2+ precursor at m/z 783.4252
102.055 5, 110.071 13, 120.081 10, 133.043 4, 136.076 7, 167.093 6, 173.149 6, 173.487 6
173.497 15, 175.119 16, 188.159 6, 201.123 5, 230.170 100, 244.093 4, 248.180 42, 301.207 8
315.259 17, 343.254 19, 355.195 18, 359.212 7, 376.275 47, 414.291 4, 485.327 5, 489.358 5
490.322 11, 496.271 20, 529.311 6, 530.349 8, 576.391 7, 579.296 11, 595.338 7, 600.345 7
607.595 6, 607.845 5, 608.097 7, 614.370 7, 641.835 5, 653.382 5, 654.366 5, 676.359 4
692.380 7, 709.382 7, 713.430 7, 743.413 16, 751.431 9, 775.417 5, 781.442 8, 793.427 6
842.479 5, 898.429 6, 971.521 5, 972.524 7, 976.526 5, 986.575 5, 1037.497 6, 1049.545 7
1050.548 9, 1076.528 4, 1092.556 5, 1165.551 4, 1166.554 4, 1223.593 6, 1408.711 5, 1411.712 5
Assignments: 376.28 = y1, 654.37 = y3, 1076.53 = y6, 1223.59 = y7, 343.25 = b1, 490.32 = b2, 653.38 = b3, 781.44 = b4, 315.26 = a1, 120.08 = Imm-F, 136.08 = Imm-Y, 230.17 = cleaved tag
ID: (tmt)-IFYQMYDK(tmt), 0.99
Elemental formula: C69[13C]8H114N12[15N]2O18S; Precursor error: -0.4 ppm; Explained intensity: 37%; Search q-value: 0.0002; Source protein: Isoleucine--tRNA ligase, mitochondrial (IARS2, A0A0B8RZH4); Protein positions: 154-161; Protein's organism: Sus scrofa; Stretches of unproven order: Y6-D7

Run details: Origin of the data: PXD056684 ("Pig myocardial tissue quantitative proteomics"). The sample comes from Sus scrofa domesticus. Recorded for this sample: strain: Large White; material: myocardial tissue. For digestion, trypsin was used. MS instrument: Orbitrap Fusion | fragmentation: HCD.